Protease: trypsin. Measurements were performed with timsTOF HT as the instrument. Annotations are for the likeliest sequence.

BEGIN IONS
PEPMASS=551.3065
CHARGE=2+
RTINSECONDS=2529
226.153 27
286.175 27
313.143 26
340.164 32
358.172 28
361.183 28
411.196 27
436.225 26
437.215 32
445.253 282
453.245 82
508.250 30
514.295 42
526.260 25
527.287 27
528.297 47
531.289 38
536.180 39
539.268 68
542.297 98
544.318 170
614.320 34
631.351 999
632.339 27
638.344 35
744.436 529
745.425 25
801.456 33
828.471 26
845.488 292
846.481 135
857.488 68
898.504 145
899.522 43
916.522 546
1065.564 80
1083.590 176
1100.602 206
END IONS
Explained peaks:
- 286.175: internal ATI
- 340.164: b(4)-H2O
- 358.172: b(4)
- 445.253: y(4)
- 453.245: b(5)-H2O
- 527.287: y(5)-NH3
- 542.297: p-H2O++
- 544.318: y(5)
- 614.320: y(6)-NH3
- 631.351: y(6)
- 744.436: y(7)
- 845.488: y(8)
- 898.504: y(9)-H2O
- 916.522: y(9)
Leading candidate: GQATISVGNVR
Match confidence: 0.99
Modifications: none
Mass error: +4.2 ppm
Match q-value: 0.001
From protein: Baseplate protein J-like barrel domain-containing protein (A0A6M4B7M4)
Precursor neutral mass: 1100.598 Da
Termini: one end was not made by the enzyme
Order not shown by the fragments: G1-Q2, G8-R11